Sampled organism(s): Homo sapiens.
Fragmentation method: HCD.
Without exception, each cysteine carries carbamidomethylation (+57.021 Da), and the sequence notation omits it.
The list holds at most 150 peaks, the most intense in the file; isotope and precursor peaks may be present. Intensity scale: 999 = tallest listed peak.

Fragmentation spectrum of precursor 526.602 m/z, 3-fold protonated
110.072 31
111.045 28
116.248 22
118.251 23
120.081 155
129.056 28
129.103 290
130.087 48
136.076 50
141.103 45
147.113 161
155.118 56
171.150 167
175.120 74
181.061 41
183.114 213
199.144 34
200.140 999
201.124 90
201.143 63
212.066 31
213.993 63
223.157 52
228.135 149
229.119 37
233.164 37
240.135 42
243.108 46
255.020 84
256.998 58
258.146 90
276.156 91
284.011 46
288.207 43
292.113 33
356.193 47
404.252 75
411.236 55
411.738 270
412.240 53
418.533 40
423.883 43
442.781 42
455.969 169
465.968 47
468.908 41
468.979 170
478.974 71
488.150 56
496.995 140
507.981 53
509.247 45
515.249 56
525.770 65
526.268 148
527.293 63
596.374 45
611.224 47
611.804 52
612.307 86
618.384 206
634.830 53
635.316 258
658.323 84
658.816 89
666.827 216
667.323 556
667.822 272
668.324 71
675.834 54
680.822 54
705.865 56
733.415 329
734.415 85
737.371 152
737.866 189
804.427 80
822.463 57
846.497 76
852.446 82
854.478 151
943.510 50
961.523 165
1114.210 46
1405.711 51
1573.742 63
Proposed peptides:
1. NLQNM(+15.99)DLDTIKEK - confident
Modified residues: oxidation on M5; Calculated monoisotopic mass: 1576.7767 Da; Bond coverage: 9 of 12; Residues the ladder does not order: N1-L2, N4-M5, T9-I10
What each peak is:
ion	m/z
a2	200.140
y11-NH3++	667.323
y6	733.415
y1-H2O	129.103
y11-NH3++ iso1	667.822
y11-H2O++	666.827
y5	618.384
y8	961.523
y1	147.113
b2	228.135
y2	276.156
int. DL-CO	201.124
y2-H2O	258.146
y6 iso1	734.415
y7	846.497
y3	404.252
y11-NH3++ iso2	668.324
a2 iso1	201.143
y11++	675.834
y10++	611.804
y8-H2O	943.510
y1-NH3	130.087
b3	356.193
int. QN	243.108
int. DL	229.119